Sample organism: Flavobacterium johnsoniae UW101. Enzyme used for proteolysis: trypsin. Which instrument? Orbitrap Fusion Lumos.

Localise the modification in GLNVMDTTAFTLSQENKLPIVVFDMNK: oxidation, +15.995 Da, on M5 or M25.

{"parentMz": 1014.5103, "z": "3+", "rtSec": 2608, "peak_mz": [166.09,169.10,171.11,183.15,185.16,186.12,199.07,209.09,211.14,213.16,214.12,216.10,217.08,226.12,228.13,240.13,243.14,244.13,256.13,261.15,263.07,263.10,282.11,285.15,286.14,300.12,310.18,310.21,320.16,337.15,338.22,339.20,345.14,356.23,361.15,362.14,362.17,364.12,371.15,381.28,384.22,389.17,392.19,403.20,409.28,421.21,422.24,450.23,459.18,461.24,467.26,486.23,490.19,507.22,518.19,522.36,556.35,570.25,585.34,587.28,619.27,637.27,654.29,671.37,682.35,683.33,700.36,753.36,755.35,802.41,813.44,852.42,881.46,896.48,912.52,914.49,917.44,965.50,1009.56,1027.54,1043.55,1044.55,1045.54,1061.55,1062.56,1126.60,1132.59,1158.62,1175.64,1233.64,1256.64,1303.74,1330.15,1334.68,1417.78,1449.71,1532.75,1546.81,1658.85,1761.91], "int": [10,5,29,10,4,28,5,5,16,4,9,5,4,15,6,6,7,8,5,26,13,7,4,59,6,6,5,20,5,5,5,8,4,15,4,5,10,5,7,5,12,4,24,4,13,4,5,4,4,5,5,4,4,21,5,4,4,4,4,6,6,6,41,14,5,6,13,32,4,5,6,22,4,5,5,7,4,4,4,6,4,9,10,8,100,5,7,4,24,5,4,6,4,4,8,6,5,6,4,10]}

The modification sits at M5, so the peptide is GLNVM(ox)DTTAFTLSQENKLPIVVFDMNK. Localization to M5 is in line with y5 at 654.29, y6 at 753.36 and y9 at 1062.56; localization to M25 is not.

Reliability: confident, 99%
Ions assigned:
mz,ion
171.11,b2
183.15,internal LP-CO
186.12,internal NV-CO
199.07,internal DT-H2O
211.14,internal LP
214.12,internal NV
216.10,internal SQ
217.08,internal DT
228.13,internal LN
243.14,y2-H2O
244.13,y2-NH3
261.15,y2
263.07,internal M(ox)D
263.10,internal FD
285.15,b3
310.21,internal PIV
320.16,internal TAF
345.14,internal SQE
356.23,a4
361.15,internal NVM(ox)
362.14,internal VM(ox)D
362.17,internal VFD
364.12,internal M(ox)DT
384.22,b4
389.17,internal DTTA
392.19,y3
409.28,internal PIVV
421.21,internal TTAF
459.18,internal SQEN
461.24,internal VVFD
467.26,b5-CH4SO
490.19,y4-NH3
507.22,y4
556.35,internal PIVVF
654.29,y5
671.37,internal PIVVFD
683.33,b7-CH4SO
753.36,y6
852.42,y7
881.46,y15^2+
965.50,y8
1044.55,y9-H2O
1045.54,y9-NH3
1062.56,y9
1158.62,y10-NH3
1175.64,y10
1303.74,y11
1417.78,y12
1546.81,y13
1761.91,y15
Likely interfering peptide: IVDTEDEVVDVLDKFYK/2 at m/z 1014.01, with b2 213.16, y2 310.18, y4 585.34, y5 700.36, y6 813.44, y7 912.52, y8 1027.54, y9 1126.60